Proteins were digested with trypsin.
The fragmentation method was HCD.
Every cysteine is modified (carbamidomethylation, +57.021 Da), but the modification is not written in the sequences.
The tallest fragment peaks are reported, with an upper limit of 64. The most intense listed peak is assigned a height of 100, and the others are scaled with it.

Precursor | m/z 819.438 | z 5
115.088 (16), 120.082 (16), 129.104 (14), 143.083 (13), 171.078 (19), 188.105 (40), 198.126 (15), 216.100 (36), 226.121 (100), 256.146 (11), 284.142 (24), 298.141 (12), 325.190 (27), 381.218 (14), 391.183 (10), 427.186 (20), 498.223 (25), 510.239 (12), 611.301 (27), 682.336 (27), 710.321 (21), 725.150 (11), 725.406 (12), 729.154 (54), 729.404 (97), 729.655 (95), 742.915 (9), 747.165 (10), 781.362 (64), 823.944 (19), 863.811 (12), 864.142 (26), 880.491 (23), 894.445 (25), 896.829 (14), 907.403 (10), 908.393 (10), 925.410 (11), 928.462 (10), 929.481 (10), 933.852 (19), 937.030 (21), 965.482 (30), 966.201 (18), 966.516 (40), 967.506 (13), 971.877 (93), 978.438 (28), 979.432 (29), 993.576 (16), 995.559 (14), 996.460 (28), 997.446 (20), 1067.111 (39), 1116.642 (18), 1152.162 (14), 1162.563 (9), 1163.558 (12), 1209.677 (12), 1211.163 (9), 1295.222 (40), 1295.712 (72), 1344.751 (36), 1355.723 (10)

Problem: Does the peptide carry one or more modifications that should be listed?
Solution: Modifications to report: none.

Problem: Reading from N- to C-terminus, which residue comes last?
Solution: Lysine (K)

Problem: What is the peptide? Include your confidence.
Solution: NTPWPEAEAIAPQVGNDAVFLILYKELYYRHIYAK
Chance of being right: 99%

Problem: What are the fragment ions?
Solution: 120.082 = imm. F, 129.104 = y1-H2O, 188.105 = a2, 216.100 = b2, 298.141 = int PEA, 325.190 = int PQV, 381.218 = y3, 427.186 = int PEAE, 498.223 = int PEAEA, 510.239 = int PWPE, 710.321 = int PWPEAE, 823.944 = y12²⁺, 863.811 = y21³⁺, 864.142 = y21³⁺+i, 880.491 = y13²⁺, 896.829 = y22³⁺, 907.403 = b8-H2O, 908.393 = b8-NH3, 925.410 = b8, 937.030 = y14²⁺, 971.877 = y24³⁺, 978.438 = b9-H2O, 979.432 = b9-NH3, 993.576 = y15²⁺, 995.559 = y25³⁺, 996.460 = b9, 1067.111 = y16²⁺, 1116.642 = y17²⁺, 1152.162 = y18²⁺, 1162.563 = b11-H2O, 1163.558 = b11-NH3, 1209.677 = y19²⁺, 1295.222 = y21²⁺, 1295.712 = y21²⁺+i, 1344.751 = y22²⁺, 1355.723 = y10

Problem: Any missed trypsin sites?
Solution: Count: 2. Location: after K25 and R30.

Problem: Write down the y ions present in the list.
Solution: y3, y10, y12, y13, y14, y15, y16, y17, y18, y19, y21, y22, y24 and y25.